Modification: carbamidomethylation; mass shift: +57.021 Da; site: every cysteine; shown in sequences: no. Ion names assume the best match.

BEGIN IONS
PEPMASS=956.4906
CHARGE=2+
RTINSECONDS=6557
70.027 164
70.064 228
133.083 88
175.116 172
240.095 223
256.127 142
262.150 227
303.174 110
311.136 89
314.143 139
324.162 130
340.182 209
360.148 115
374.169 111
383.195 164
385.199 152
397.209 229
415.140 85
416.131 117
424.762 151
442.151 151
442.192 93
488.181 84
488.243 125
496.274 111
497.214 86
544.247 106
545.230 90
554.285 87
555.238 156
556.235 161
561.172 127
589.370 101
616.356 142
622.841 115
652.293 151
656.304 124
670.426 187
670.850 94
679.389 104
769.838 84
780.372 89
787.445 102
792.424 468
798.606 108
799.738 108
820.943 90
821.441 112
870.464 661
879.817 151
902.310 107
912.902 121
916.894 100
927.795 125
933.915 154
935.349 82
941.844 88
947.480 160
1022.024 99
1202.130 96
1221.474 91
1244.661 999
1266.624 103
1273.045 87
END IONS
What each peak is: immonium P (70.064), y1 (175.116), y2 (262.150), b3-H2O (311.136), VGPE internal (383.195), GPEL internal (397.209), b5 (555.238), y5 (589.370), y11^2 (622.841), PDGCLI internal (656.304), y12^2 (679.389), y14^2 (792.424), y15^2 (820.943), y15^2 M+1 (821.441), y16^2 (870.464), p-H2O^2 (947.480), y11 (1244.661)
Hits:
1. (+43.01)-EVGPELPDGCLITLISR [probable, 85%]
2. anything else [outside chance, 15%]
Modified residues: carbamylation on the N-terminus
Theoretical neutral mass: 1910.9772 Da
Error: -5.5 ppm
Observed mass: 1910.967 Da
Residues whose order the peaks leave open: P4-E5, P7-I12, T13-I15

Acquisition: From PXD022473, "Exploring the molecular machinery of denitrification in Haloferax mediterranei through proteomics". The biological source of the sample is Haloferax mediterranei ATCC 33500. Experimental condition: strain: R-4 (ATCC 33500); material: membrane fraction (detergent micelles); genotype: wild type; treatment: anaerobic with 50 mM nitrate (denitrifying); time: 6 days anaerobic incubation; medium: 20% salt water with 0.5% yeast extract; extract: Triton X-100 solubilised membrane proteins; method: reversed-phase peptide LC, positive ESI QTOF, Auto MS/MS. The digestion used trypsin. Precursors were fragmented using CID.